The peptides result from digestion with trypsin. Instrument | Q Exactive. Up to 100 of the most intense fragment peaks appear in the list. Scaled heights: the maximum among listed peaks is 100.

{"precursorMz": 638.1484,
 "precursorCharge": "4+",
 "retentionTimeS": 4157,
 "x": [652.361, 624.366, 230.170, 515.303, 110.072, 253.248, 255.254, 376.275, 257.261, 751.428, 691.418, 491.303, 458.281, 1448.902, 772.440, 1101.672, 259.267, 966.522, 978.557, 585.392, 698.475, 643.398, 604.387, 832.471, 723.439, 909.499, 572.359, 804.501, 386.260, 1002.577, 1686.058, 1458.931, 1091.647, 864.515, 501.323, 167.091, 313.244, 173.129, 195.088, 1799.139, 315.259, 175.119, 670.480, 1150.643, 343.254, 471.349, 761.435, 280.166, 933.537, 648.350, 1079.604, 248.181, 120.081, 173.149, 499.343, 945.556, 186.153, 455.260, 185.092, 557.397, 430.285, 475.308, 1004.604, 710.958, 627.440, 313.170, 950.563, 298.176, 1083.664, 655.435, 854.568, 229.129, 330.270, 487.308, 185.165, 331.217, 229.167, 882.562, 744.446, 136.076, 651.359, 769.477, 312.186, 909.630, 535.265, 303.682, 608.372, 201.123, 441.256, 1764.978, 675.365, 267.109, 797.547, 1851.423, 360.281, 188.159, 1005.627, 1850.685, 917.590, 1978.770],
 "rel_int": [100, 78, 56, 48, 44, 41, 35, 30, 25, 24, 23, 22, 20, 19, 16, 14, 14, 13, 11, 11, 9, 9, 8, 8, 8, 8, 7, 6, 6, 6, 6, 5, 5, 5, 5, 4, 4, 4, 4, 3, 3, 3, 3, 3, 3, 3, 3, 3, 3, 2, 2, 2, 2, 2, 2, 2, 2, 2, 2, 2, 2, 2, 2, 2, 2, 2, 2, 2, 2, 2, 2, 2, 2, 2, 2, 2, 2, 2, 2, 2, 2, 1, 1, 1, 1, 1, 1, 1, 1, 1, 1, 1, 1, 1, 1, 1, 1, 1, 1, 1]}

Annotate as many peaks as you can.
{"110.072": "Imm-H", "167.091": "internal-GH-28", "173.129": "internal-SL-28", "185.092": "internal-PS", "195.088": "internal-GH", "201.123": "internal-SL", "230.170": "intact tag", "280.166": "internal-PSL-18", "298.176": "internal-PSL", "315.259": "a1", "343.254": "b1", "376.275": "y1", "430.285": "a2", "458.281": "b2", "471.349": "internal-LK[TMT6plex]", "487.308": "a3", "491.303": "y2", "515.303": "b3", "585.392": "internal-NLK[TMT6plex]", "604.387": "y3", "624.366": "a4", "652.361": "b4", "655.435": "internal-LK[TMT6plex]PS", "691.418": "y4", "698.475": "internal-LNLK[TMT6plex]", "723.439": "a5", "751.428": "b5", "804.501": "y5", "864.515": "b6", "917.590": "y6", "950.563": "a7", "978.557": "b7", "1083.664": "y8-18", "1091.647": "b8", "1101.672": "y8", "1448.902": "b9", "1458.931": "y9", "1686.058": "y11", "1799.139": "y12"}

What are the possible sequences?
[TMT6plex]-IDGHVLNLK[TMT6plex]PSLLSIDK[TMT6plex]
Match confidence: high, 99%
Other possibilities: none found

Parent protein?
Peptidase A1 domain-containing protein (KIW84_014942, A0A9D5BPB2, Pisum sativum), residues 260 to 276.

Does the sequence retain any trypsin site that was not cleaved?
None were missed.